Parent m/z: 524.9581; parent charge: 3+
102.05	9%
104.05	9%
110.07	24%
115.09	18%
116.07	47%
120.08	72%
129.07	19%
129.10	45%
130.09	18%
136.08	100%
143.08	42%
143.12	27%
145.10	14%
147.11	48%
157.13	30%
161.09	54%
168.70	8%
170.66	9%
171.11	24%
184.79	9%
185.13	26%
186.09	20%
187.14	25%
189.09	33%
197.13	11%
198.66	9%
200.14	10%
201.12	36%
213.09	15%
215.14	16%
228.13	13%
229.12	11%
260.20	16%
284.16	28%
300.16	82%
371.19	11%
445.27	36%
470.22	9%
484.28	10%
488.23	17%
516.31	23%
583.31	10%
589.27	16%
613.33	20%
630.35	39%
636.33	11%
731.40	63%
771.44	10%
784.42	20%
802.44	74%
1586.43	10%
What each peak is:
  147.11 y(1) +K
  260.20 y(2) +I
  445.27 y(4) +GQ
  516.31 y(5) +A
  630.35 y(6) +N
  731.40 y(7) +T
  802.44 y(8) +A
  189.09 b(2) +ST
  488.23 b(5) +IAD
  129.10 y(1)-H2O
  130.09 y(1)-NH3
  613.33 y(6)-NH3
  284.16 b(3)-H2O
  470.22 b(5)-H2O
  583.31 b(6)-H2O
  161.09 a(2)
  300.16 int IAD
  371.19 int ADIA
Call: STIADIAVATNAGQIK - 0.99
Modifications: none | Calculated mass: 1571.8519 Da | Cleavages seen: 9 of 15 | Protein match: Enolase (eno, P37869) | Organism: Bacillus subtilis | Neutral mass: 1571.852 Da

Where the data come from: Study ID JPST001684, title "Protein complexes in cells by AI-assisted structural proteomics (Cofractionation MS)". Source species: Bacillus subtilis subsp. subtilis str. 168. Sample conditions: strain: 168. Digest: trypsin. The spectra were recorded on Q Exactive.